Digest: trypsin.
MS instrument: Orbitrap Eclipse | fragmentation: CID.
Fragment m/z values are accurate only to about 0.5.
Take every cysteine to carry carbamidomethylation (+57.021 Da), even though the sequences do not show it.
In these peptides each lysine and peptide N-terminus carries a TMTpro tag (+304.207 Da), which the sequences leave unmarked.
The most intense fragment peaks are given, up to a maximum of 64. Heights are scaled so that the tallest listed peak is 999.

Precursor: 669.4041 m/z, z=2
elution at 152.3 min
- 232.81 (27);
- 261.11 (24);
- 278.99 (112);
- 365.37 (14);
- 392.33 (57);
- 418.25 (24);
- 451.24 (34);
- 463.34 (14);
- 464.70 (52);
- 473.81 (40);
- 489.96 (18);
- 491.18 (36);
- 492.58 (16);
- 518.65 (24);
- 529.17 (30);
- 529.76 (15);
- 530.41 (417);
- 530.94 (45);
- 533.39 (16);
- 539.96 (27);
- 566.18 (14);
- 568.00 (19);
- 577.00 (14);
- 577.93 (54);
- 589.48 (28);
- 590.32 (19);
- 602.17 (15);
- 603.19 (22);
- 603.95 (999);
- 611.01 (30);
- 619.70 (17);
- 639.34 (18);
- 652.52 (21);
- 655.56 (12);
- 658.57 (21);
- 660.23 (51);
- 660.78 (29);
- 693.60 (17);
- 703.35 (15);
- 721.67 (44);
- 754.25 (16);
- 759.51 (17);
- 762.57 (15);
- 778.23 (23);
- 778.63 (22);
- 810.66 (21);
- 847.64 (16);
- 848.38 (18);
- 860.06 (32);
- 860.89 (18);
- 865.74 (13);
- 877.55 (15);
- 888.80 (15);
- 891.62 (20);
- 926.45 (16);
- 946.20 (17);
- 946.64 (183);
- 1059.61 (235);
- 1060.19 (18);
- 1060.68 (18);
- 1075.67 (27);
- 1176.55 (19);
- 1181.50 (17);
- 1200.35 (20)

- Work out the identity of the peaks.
  278.99  y2
392.33  y3
491.18  y4
418.25  b1
946.64  b6
1059.61  b7
261.11  y2-H2O
660.23  p-H2O++

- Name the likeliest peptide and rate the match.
  LLNDSVLFL (confidence 0.99)

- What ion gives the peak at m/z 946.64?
  The m/z 946.64 peak is b6, meaning the first 6 residues (LLNDSV), charge 1+.

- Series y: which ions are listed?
  y2, y3 and y4.